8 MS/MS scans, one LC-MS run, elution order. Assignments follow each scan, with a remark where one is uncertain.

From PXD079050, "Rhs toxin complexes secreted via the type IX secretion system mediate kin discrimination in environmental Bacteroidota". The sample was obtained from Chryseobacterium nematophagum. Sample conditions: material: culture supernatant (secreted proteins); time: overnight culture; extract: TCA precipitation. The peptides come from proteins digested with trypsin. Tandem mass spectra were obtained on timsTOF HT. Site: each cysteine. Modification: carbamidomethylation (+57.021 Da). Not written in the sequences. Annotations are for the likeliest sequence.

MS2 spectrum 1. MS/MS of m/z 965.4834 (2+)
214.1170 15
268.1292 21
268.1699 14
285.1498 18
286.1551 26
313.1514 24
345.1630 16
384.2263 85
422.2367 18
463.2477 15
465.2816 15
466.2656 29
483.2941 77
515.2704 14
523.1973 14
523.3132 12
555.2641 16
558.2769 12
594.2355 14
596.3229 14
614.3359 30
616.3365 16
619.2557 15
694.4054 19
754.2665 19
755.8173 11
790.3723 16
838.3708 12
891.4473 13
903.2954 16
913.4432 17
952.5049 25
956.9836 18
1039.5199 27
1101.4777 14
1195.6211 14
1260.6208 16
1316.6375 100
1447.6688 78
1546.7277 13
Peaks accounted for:
  1316.6375 y12
  384.2263 b4
  1447.6688 y13
  483.2941 b5
  614.3359 b6
  466.2656 b5-NH3
  1039.5199 y9
  952.5049 y8
  268.1292 b3-NH3
  956.9836 p-NH3^2
  214.1170 b2
  465.2816 b5-H2O
  596.3229 b6-H2O
  891.4473 b9
  1546.7277 y14
Putative peptide: NVAVVMGGYSDEYVVSLK
Confidence in the match: 0.90
Other contenders: nothing close
Mass error: -1.6 ppm
Explained intensity: 59%
Taxon: Chryseobacterium nematophagum

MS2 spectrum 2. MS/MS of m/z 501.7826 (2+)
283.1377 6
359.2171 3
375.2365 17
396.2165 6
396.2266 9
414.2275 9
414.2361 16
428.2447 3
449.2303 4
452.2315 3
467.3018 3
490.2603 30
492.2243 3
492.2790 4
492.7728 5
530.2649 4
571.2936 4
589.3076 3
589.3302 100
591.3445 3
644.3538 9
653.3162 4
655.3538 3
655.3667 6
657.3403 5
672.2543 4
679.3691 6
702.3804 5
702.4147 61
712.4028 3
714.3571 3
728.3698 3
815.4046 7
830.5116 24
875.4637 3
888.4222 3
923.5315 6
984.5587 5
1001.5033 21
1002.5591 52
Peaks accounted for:
  589.3302 y5
  702.4147 y6
  1002.5591 p
  490.2603 y4
  830.5116 y7
  375.2365 y3
  414.2361 b4
  396.2266 b4-H2O
  283.1377 b3-H2O
  492.7728 p-H2O^2
Putative peptide: GDKIVDLSR
Confidence in the match: 0.99
Other contenders: nothing close
Mass error: +0.1 ppm
Explained intensity: 68%

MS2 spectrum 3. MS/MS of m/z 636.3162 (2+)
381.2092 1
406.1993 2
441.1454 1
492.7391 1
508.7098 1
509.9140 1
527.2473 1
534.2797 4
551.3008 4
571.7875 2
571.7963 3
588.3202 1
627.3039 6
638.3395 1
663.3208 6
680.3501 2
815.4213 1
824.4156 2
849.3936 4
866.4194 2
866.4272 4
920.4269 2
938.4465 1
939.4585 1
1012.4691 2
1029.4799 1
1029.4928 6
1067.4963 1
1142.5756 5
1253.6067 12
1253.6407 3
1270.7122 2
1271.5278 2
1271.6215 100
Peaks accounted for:
  1271.6215 p
  627.3039 p-H2O^2
  663.3208 y5-NH3
  1029.4928 y7
  1142.5756 y8
  866.4272 y6
  534.2797 y4-NH3
  849.3936 y6-NH3
  551.3008 y4
  571.7875 y8^2
  680.3501 y5
  406.1993 b3
  1012.4691 y7-NH3
Putative peptide: ELYWEGYRR
Confidence in the match: 0.99
Other contenders: nothing close
Mass error: +6.6 ppm
Explained intensity: 77%

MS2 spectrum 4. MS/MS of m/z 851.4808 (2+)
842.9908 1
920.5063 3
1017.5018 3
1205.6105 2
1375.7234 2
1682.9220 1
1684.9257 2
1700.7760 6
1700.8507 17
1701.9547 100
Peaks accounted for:
  1701.9547 p
Putative peptide: RVTASINQTISGIDVK
Confidence in the match: 0.60
Other contenders: nothing close

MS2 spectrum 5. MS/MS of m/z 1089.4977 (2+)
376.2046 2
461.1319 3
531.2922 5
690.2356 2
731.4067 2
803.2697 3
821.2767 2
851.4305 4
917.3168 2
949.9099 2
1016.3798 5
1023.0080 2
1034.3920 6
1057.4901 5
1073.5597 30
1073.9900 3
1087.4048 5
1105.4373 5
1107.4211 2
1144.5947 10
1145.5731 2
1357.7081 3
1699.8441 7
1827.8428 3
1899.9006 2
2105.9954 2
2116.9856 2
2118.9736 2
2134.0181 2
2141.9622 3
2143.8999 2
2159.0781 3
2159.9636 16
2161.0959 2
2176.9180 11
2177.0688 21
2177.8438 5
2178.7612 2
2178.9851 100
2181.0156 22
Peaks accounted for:
  1073.5597 y11
  1144.5947 y12
  1699.8441 y17
  1034.3920 b9
  531.2922 y5
  1105.4373 b10
  1057.4901 p-CH4SO^2
  1016.3798 b9-H2O
  461.1319 b4-H2O
  803.2697 b7-H2O
  1357.7081 y14
  731.4067 y7
  821.2767 b7
  917.3168 b8-H2O
  690.2356 b6
Putative peptide: EM[Oxidation]SDPNMNVAPGSTSLGVEAR
Confidence in the match: 0.90
Other contenders: nothing close
Mass error: +3.7 ppm
Explained intensity: 29%
Taxon: Chryseobacterium nematophagum

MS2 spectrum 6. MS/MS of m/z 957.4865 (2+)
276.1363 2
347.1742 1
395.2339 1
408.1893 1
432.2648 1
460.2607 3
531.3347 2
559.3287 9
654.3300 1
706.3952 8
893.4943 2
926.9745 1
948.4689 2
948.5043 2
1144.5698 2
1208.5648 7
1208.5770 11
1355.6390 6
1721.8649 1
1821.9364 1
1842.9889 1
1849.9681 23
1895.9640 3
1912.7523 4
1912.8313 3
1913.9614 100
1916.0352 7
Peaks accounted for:
  1913.9614 p
  1208.5770 y12
  559.3287 b5
  706.3952 b6
  1355.6390 y13
  460.2607 b4
  948.4689 p-H2O^2
  531.3347 a5
  276.1363 b2
  1144.5698 y12-CH4SO
  347.1742 b3
  408.1893 y4
  654.3300 y6
  432.2648 a4
Putative peptide: M[Oxidation]KALVFPGQGSQFVGM[Oxidation]GK
Confidence in the match: 0.90
Other contenders: nothing close
Mass error: +2.4 ppm
Explained intensity: 73%
Taxon: Chryseobacterium nematophagum

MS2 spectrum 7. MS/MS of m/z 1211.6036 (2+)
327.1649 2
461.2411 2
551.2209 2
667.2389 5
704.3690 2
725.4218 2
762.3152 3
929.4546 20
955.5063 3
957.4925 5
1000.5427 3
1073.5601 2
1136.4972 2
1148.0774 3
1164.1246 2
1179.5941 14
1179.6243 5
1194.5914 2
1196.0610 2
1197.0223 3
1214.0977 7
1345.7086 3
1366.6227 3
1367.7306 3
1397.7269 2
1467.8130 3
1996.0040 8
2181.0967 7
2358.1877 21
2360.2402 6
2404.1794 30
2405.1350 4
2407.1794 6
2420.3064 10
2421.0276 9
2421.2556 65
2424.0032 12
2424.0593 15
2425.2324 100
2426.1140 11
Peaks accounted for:
  929.4546 y8
  1179.5941 p-CH4SO^2
  667.2389 b5
  762.3152 b6-H2O
  461.2411 y4
Putative peptide: EFM[Oxidation]NELNAISTVKPEELENAK
Confidence in the match: 0.60
Other contenders: nothing close

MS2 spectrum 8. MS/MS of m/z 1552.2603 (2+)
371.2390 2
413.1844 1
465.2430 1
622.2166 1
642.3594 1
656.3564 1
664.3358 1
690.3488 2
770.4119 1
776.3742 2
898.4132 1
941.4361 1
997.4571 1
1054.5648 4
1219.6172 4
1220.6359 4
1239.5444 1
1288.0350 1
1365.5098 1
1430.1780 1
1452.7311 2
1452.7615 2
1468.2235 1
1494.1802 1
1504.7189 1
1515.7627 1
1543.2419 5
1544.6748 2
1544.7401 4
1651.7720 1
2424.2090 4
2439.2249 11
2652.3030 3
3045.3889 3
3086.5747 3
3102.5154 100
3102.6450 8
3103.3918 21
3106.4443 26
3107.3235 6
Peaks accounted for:
  1543.2419 p-H2O^2
  1054.5648 y10
  371.2390 y3
  690.3488 b6
  1452.7311 y14
  1651.7720 b15
  1494.1802 y28-NH3^2
  770.4119 y7
  997.4571 b9
Putative peptide: VFSLDQSYGYGTGLYPDSVGLNDLGNPVR
Confidence in the match: 0.60
Other contenders: nothing close